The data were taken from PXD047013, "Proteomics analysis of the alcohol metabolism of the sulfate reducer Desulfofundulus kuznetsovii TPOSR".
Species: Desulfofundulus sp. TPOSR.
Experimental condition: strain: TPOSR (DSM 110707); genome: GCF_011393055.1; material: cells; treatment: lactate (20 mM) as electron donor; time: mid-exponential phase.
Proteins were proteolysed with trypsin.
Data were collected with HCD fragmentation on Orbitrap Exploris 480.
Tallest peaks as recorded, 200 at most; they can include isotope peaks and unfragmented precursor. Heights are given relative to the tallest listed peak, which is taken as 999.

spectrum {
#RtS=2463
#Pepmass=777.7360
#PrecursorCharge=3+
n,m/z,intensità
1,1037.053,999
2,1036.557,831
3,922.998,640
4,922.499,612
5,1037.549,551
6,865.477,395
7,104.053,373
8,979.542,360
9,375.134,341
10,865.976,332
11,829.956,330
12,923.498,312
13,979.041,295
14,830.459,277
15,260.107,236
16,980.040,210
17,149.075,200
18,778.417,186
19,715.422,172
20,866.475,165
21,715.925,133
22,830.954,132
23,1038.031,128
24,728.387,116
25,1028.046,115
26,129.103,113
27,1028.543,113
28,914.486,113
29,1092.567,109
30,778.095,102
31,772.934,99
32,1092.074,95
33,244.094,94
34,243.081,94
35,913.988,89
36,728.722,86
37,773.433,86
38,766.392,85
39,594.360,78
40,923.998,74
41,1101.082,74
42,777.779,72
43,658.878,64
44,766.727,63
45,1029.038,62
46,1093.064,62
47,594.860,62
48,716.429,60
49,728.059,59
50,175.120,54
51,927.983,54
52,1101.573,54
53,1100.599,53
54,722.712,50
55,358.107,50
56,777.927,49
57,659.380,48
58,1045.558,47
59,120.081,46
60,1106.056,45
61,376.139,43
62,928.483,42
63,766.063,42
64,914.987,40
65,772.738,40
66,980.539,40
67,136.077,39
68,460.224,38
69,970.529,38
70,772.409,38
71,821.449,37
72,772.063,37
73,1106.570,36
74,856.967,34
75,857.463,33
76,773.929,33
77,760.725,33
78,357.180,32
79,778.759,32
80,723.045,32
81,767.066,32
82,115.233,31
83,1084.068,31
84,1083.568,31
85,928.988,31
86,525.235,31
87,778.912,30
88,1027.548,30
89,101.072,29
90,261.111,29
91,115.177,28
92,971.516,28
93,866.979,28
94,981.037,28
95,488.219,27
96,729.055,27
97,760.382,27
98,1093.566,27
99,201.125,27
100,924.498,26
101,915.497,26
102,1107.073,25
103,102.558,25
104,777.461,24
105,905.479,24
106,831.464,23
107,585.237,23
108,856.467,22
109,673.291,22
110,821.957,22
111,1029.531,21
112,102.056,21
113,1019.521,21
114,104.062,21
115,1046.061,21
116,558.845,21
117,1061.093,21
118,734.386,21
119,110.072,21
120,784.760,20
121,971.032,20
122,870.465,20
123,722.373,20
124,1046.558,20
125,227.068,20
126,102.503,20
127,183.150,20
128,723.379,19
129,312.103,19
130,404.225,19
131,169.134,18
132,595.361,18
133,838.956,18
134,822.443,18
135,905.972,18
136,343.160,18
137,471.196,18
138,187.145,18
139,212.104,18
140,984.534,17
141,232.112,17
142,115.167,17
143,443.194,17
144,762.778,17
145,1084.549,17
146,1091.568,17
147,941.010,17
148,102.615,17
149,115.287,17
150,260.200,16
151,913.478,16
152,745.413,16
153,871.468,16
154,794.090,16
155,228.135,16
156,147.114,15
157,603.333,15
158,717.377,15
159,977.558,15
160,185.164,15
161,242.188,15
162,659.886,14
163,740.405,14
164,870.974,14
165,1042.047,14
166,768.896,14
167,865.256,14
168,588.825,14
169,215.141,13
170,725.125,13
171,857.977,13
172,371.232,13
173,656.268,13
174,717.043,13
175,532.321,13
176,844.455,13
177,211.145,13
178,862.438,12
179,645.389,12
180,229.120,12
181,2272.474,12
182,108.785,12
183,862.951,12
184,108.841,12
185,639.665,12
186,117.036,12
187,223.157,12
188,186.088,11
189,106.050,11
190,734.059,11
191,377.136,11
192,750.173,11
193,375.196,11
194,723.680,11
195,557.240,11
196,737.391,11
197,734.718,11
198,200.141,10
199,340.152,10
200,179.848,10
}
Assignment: MQDLNANDIEAAIRMIKGTAR
Match confidence: very high, 99%
Could also be: none
Modifications: none
Calculated mass: 2330.1835 Da
Precursor error: +1.2 ppm
Explained intensity: 74%
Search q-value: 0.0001
Protein match: Large ribosomal subunit protein uL11 (rplK, A0A1M6LZB5)
Residues: 113-133
Precursor neutral mass: 2330.186 Da
Residues the ladder does not order: A12-I16, G18-A20
Assigned peaks: 101.072 = Imm-Q; 102.056 = Imm-E; 104.053 = Imm-M; 175.120 = y1+; 186.088 = int NA; 200.141 = int LN-CO; 201.125 = int DL-CO; 228.135 = int LN; 229.120 = int DL; 232.112 = a2+; 242.188 = int IK; 243.081 = b2-NH3+; 244.094 = int QD; 260.107 = b2+; 261.111 = b2+ iso1; 343.160 = int DLN; 357.180 = int QDL; 358.107 = b3-NH3+; 375.134 = b3+; 376.139 = b3+ iso1; 404.225 = y4+; 460.224 = a4+; 471.196 = b4-NH3+; 488.219 = b4+; 532.321 = y5+; 558.845 = y10++; 585.237 = b5-NH3+; 594.360 = y11++; 594.860 = y11++ iso1; 595.361 = y11++ iso2; 656.268 = b6-NH3+; 658.878 = y12++; 659.380 = y12++ iso1; 659.886 = y12++ iso2; 715.422 = y13++; 715.925 = y13++ iso1; 716.429 = y13++ iso2; 734.059 = y20+++; 772.063 = precursor-NH3+++; 772.934 = y14++; 773.433 = y14++ iso1; 773.929 = y14++ iso2; 821.449 = y15-NH3++; 821.957 = y15-NH3++ iso1; 829.956 = y15++; 830.459 = y15++ iso1; 830.954 = y15++ iso2; 856.467 = y16-H2O++; 856.967 = y16-NH3++; 857.463 = y16-NH3++ iso1; 865.477 = y16++; 865.976 = y16++ iso1; 866.475 = y16++ iso2; 866.979 = y16++ iso3; 913.988 = y17-NH3++; 914.486 = y17-NH3++ iso1; 914.987 = y17-NH3++ iso2; 922.499 = y17++; 922.998 = y17++ iso1; 923.498 = y17++ iso2; 923.998 = y17++ iso3; 970.529 = y18-NH3++; 971.032 = y18-NH3++ iso1; 979.041 = y18++; 979.542 = y18++ iso1; 980.040 = y18++ iso2; 980.539 = y18++ iso3; 1027.548 = y19-H2O++; 1028.046 = y19-NH3++; 1028.543 = y19-NH3++ iso1; 1029.038 = y19-NH3++ iso2; 1029.531 = y19-NH3++ iso3; 1036.557 = y19++; 1037.053 = y19++ iso1; 1037.549 = y19++ iso2; 1091.568 = y20-H2O++; 1092.074 = y20-NH3++; 1092.567 = y20-NH3++ iso1; 1093.064 = y20-NH3++ iso2; 1093.566 = y20-NH3++ iso3